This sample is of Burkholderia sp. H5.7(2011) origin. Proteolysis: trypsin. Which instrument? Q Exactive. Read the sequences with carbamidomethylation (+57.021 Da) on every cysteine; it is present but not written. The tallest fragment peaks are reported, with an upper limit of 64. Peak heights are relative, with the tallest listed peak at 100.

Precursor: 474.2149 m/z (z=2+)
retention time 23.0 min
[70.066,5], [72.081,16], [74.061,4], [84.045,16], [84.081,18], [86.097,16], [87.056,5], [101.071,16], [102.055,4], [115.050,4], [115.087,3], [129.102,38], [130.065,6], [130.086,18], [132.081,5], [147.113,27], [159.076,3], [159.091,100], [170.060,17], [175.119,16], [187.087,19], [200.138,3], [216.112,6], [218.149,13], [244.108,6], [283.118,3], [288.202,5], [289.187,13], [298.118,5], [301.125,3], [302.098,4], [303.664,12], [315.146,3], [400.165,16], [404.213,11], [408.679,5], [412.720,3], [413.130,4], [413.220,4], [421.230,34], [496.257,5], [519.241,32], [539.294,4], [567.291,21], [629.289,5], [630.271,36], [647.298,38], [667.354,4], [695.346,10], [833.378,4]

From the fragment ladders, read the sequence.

A precursor at m/z 474.2149 with charge 2+ means a neutral mass of 946.415 Da.

The y series is read from the C-terminus and starts from water plus a proton (19.018):
y1 147.113: +128.095 = K
y2 218.149: +71.036 = A
y3 289.187: +71.038 = A
y4 404.213: +115.026 = D
y5 519.241: +115.028 = D
y6 647.298: +128.057 = Q
y7 833.378: +186.080 = W
Last y ion to MH+: 114.04 = tentatively N, or G + G

Reading, N- to C-terminus: (114.04 Da)WQDDAAK (unresolved stretches are given as masses).

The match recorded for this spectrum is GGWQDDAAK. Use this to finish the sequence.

GG accounts for the 114.04 gap (calc. 114.043).
Total: 946.414 Da calculated, 946.415 Da from the precursor.

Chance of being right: 99%
Peaks accounted for:
imm. Q-NH3 84.05
imm. K-NH3 84.08
a2 87.06
imm. Q 101.07
b2 115.05
y1-H2O 129.10
y1-NH3 130.09
y1 147.11
imm. W 159.09
y2-H2O 200.14
int GW-CO 216.11
y2 218.15
int GW 244.11
b3-H2O 283.12
y3 289.19
int DDA 302.10
y6-H2O++ 315.15
y4 404.21
y7-NH3++ 408.68
y5 519.24
y6-H2O 629.29
y6-NH3 630.27
y6 647.30
y7 833.38